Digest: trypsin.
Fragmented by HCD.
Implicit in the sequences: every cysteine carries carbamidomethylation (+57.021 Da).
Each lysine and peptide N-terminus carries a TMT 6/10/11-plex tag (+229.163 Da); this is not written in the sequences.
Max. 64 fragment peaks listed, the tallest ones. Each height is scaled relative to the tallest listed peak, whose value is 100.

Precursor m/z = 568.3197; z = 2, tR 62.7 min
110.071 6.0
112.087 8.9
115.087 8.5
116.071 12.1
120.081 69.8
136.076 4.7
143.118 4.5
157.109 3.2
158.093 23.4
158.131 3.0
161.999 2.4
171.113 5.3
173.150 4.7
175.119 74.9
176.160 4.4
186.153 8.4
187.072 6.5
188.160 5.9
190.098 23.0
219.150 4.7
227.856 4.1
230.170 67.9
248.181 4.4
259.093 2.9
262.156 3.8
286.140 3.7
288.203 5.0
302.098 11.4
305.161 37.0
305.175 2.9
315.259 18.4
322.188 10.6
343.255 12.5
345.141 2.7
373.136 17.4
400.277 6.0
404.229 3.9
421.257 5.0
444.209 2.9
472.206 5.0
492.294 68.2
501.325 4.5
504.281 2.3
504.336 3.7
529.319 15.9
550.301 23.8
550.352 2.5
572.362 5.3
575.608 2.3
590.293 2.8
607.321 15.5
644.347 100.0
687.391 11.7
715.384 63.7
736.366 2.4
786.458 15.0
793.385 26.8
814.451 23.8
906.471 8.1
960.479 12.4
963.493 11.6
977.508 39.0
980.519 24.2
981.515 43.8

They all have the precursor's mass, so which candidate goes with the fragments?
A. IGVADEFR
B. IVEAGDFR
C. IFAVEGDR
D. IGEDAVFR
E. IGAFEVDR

D, sequence IGEDAVFR. Matched ions (b and y): 7 for A, 5 for B, 3 for C, 13 for D and 5 for E.

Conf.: very strong
Peak annotations:
| m/z | ion |
|---|---|
| 644.347 | b4 |
| 175.119 | y1 |
| 120.081 | immonium F |
| 492.294 | y4 |
| 230.170 | whole tag |
| 715.384 | b5 |
| 305.161 | y2-NH3 |
| 793.385 | y7 |
| 814.451 | b6 |
| 158.093 | y1-NH3 |
| 315.259 | a1 |
| 373.136 | int. GEDA |
| 529.319 | b3 |
| 607.321 | y5 |
| 786.458 | a6 |
| 343.255 | b1 |
| 687.391 | a5 |
| 302.098 | int. GED |
| 322.188 | y2 |
| 112.087 | immonium R-NH3 |
| 187.072 | int. GE |
| 400.277 | b2 |
| 171.113 | int. AV |
| 421.257 | y3 |
| 143.118 | int. AV-CO |
| 501.325 | a3 |
| 404.229 | y3-NH3 |
| 286.140 | int. DAV |
| 157.109 | y1-H2O |
| 590.293 | y5-NH3 |
| 736.366 | y6 |